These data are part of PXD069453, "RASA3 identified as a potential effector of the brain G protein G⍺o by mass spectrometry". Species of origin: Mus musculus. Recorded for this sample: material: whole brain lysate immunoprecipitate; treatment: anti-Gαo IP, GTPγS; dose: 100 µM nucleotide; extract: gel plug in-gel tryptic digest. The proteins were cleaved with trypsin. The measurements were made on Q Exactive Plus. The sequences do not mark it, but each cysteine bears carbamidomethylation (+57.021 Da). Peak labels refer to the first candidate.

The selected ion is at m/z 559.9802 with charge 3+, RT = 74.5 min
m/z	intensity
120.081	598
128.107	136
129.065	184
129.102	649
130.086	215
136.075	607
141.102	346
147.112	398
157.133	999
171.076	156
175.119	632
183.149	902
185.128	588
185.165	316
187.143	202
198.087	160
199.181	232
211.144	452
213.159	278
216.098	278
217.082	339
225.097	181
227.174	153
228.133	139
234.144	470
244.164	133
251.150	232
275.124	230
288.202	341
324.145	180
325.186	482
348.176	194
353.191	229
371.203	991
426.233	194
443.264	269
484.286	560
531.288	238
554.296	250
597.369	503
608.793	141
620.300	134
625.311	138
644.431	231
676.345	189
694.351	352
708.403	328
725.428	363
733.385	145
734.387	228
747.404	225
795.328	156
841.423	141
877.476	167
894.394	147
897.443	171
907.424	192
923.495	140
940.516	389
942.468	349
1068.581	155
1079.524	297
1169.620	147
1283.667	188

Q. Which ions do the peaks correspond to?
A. 157.133 (a2), 371.203 (y3), 129.102 (y1-H2O), 185.128 (b2), 484.286 (y4), 597.369 (y5), 325.186 (internal-PLN), 234.144 (y2), 147.112 (y1), 940.516 (y8), 725.428 (y6), 708.403 (y6-NH3), 554.296 (internal-PLNTQ), 353.191 (y3-H2O), 747.404 (y13(2+)), 130.086 (y1-NH3), 426.233 (internal-PLNT), 1283.667 (y11), 1068.581 (y9), 1169.620 (y10), 923.495 (y8-NH3)

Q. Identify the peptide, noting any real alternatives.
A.
* LAPLNTQSQQLIHSK (99%)

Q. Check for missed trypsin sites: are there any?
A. The peptide contains none.

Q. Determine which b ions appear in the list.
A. b2.

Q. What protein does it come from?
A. Trafficking protein particle complex subunit 10 (Trappc10, Q3TLI0), residues 989 to 1003.